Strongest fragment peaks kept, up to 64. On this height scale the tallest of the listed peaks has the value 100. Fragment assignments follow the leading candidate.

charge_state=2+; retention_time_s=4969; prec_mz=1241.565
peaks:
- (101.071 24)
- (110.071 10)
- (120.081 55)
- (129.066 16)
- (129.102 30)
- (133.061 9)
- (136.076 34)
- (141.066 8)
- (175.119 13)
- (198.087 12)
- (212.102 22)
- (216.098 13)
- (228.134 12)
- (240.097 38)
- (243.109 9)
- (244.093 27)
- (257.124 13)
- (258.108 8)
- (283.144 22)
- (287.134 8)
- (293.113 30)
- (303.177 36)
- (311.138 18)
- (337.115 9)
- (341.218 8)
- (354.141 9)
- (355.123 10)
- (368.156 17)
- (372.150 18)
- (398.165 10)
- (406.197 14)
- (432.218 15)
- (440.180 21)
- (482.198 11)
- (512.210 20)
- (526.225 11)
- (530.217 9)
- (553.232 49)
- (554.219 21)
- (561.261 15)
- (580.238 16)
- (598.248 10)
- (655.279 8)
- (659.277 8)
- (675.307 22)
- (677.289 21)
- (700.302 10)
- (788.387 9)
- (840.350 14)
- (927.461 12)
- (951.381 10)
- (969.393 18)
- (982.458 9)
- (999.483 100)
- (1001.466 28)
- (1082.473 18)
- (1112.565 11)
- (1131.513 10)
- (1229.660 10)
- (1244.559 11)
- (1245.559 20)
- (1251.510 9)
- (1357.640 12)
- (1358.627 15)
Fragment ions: 101.071 (imm(Q)); 120.081 (imm(F)); 136.076 (imm(Y)); 175.119 (y1); 212.102 (internal PN); 216.098 (internal NE-CO); 228.134 (internal NL); 240.097 (b2-H2O); 243.109 (internal QN); 244.093 (internal NE); 257.124 (internal QQ); 258.108 (b2); 283.144 (internal FY-CO); 293.113 (internal YE); 303.177 (y2); 311.138 (internal FY); 368.156 (b3-H2O); 406.197 (internal YEI); 432.218 (y3); 440.180 (internal FYE); 482.198 (b4-H2O); 553.232 (b5-H2O); 554.219 (b5-NH3); 561.261 (y4); 675.307 (y5); 700.302 (b6-H2O); 788.387 (y6); 982.458 (y8-NH3); 999.483 (y8); 1245.559 (y10); 1358.627 (y11)
Proposed sequence: EQQNAFYEILN(+0.98)MPNLNEEQR with an M+1 precursor
Assignment confidence: 0.85
Alternatives: none found
Mods: deamidation on N11
Chemical formula: C106H161N29O38S
Bonds covered: 10 of 19
Protein match: Immunoglobulin G-binding protein A (spa, P38507)
Taxon: Staphylococcus aureus
Precursor neutral mass: 2481.115 Da (M+1 peak)
Residues whose order the peaks leave open: E1-Q2, Q3-I9, N11-M12, P13-N14

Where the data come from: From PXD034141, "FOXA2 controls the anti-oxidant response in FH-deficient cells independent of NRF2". The biological source of the sample is Mus musculus. The sample: strain: Fh1fl/fl cell line; material: cells; genotype: wild type (Fh1 floxed); time: 48 hours culture; extract: RIME immunoprecipitation, on-bead tryptic digest. Digested with trypsin. MS2 spectra: HCD, acquired on Q Exactive HF.